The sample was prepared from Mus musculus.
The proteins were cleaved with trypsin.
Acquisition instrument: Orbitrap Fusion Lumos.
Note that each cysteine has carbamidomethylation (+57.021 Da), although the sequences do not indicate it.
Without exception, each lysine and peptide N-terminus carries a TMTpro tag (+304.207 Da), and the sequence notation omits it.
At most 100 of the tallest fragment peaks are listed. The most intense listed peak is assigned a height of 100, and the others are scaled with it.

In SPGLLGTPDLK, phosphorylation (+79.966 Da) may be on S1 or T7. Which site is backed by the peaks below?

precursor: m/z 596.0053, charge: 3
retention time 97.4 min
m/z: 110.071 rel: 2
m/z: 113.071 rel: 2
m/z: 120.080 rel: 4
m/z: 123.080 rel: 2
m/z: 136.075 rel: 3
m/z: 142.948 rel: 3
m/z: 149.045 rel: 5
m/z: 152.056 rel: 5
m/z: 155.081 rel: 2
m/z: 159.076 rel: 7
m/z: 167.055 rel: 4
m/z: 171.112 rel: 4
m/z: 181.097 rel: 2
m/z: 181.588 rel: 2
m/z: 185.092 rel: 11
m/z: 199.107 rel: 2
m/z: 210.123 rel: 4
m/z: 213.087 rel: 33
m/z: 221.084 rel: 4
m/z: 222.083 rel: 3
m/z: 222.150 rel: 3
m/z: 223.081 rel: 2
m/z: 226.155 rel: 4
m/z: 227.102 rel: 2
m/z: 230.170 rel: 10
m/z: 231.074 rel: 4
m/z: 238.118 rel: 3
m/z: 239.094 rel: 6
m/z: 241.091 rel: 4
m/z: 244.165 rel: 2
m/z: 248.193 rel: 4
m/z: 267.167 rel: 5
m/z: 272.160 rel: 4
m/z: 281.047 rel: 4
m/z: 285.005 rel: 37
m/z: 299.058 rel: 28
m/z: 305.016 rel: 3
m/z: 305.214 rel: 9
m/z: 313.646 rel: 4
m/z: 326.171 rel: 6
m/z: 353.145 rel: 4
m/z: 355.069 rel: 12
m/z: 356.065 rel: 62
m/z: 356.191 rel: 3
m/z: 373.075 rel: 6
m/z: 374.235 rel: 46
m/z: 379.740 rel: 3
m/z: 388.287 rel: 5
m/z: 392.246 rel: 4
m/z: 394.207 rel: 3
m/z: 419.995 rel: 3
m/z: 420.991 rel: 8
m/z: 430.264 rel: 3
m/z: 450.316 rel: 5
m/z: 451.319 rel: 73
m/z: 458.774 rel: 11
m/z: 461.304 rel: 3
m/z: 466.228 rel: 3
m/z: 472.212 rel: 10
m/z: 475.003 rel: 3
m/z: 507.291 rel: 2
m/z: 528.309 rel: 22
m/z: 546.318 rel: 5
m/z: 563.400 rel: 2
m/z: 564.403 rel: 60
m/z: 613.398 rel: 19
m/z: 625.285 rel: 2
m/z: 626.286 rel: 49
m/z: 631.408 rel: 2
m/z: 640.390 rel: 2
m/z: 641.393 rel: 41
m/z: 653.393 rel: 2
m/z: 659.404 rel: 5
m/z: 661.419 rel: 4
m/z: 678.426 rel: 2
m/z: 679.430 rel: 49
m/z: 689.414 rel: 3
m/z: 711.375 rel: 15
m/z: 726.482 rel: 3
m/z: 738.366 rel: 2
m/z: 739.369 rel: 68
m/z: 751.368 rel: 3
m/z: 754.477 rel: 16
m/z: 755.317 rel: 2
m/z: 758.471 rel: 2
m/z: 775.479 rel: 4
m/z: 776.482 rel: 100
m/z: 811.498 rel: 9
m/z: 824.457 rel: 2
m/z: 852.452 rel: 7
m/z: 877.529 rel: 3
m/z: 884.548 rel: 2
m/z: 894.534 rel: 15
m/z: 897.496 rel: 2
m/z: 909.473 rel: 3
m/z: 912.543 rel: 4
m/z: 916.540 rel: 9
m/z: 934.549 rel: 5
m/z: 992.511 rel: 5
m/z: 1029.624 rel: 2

The site that agrees with b1 at 472.212, b3 at 626.286 and b4 at 739.369 is S1 and not T7. S1 bears the modification, and the peptide is S[Phospho]PGLLGTPDLK.

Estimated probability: 99%
Fragment assignments:
776.482	y4
451.319	y1
739.369	b4
564.403	y2
626.286	b3
679.430	y3
641.393	b4-H3PO4
213.087	int(PD)
528.309	b3-H3PO4
754.477	b5-H3PO4
711.375	a4
185.092	int(PD-CO)
458.774	y6-H2O 2+
472.212	b1
811.498	b6-H3PO4
916.540	y6-H2O
305.214	whole tag
159.076	int(GT)
852.452	b5
326.171	int(PDL)
934.549	y6
992.511	b7-H2O
171.112	int(GL)
912.543	b7-H3PO4
661.419	y3-H2O
272.160	int(LGT)
909.473	b6
379.740	y4-H2O 2+
877.529	y5
430.264	y5-H2O 2+
1029.624	y7-H2O
199.107	int(TP)
758.471	y4-H2O
181.097	int(TP-H2O)
824.457	a5
155.081	int(PG)